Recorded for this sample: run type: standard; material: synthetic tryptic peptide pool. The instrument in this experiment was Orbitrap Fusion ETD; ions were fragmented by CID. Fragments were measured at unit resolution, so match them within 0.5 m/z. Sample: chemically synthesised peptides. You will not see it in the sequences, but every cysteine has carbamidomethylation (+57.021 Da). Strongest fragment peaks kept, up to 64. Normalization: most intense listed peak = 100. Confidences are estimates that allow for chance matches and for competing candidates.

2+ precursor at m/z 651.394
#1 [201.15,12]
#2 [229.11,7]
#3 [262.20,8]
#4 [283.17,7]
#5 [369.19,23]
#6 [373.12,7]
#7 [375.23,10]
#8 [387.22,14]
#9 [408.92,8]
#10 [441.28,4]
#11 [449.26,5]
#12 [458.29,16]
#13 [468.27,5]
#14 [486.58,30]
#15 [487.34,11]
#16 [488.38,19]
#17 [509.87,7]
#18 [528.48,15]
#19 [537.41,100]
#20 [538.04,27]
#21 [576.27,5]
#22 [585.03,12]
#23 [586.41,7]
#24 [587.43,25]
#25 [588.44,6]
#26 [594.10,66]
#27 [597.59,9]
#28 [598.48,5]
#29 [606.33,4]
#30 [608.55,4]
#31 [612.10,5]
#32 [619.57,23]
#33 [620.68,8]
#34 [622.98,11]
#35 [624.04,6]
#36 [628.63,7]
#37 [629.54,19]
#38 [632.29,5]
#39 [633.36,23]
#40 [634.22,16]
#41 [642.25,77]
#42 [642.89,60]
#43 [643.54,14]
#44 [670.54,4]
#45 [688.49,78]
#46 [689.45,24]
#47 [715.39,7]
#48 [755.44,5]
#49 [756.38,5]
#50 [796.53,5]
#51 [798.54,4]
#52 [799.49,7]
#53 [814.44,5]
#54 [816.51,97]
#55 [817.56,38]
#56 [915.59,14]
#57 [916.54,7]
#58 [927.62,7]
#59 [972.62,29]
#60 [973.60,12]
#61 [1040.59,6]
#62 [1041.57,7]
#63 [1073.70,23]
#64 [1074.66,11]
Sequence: DITGVKTVLISR, very high, 99%
Modifications: none; Calculated mass: 1300.7715 Da; Residues the ladder does not order: S11-R12
Annotated peaks:
#1 [201.15,12] [a2]
#2 [229.11,7] [b2]
#3 [262.20,8] [y2]
#4 [283.17,7] [?]
#5 [369.19,23] [b4-H2O]
#6 [373.12,7] [?]
#7 [375.23,10] [y3]
#8 [387.22,14] [b4]
#9 [408.92,8] [y7++]
#10 [441.28,4] [?]
#11 [449.26,5] [?]
#12 [458.29,16] [a5 or y8++]
#13 [468.27,5] [b5-H2O]
#14 [486.58,30] [?]
#15 [487.34,11] [?]
#16 [488.38,19] [y4]
#17 [509.87,7] [?]
#18 [528.48,15] [y10-H2O++]
#19 [537.41,100] [y10++]
#20 [538.04,27] [?]
#21 [576.27,5] [?]
#22 [585.03,12] [y11-H2O++]
#23 [586.41,7] [a6]
#24 [587.43,25] [y5]
#25 [588.44,6] [y5 M+1]
#26 [594.10,66] [y11++]
#27 [597.59,9] [?]
#28 [598.48,5] [?]
#29 [606.33,4] [?]
#30 [608.55,4] [?]
#31 [612.10,5] [?]
#32 [619.57,23] [?]
#33 [620.68,8] [?]
#34 [622.98,11] [?]
#35 [624.04,6] [?]
#36 [628.63,7] [?]
#37 [629.54,19] [?]
#38 [632.29,5] [?]
#39 [633.36,23] [?]
#40 [634.22,16] [?]
#41 [642.25,77] [precursor-H2O++]
#42 [642.89,60] [?]
#43 [643.54,14] [?]
#44 [670.54,4] [y6-H2O]
#45 [688.49,78] [y6]
#46 [689.45,24] [y6 M+1]
#47 [715.39,7] [b7]
#48 [755.44,5] [?]
#49 [756.38,5] [?]
#50 [796.53,5] [b8-H2O]
#51 [798.54,4] [y7-H2O]
#52 [799.49,7] [y7-NH3]
#53 [814.44,5] [b8]
#54 [816.51,97] [y7]
#55 [817.56,38] [y7 M+1]
#56 [915.59,14] [y8]
#57 [916.54,7] [y8 M+1]
#58 [927.62,7] [b9]
#59 [972.62,29] [y9]
#60 [973.60,12] [y9 M+1]
#61 [1040.59,6] [b10]
#62 [1041.57,7] [?]
#63 [1073.70,23] [y10]
#64 [1074.66,11] [y10 M+1]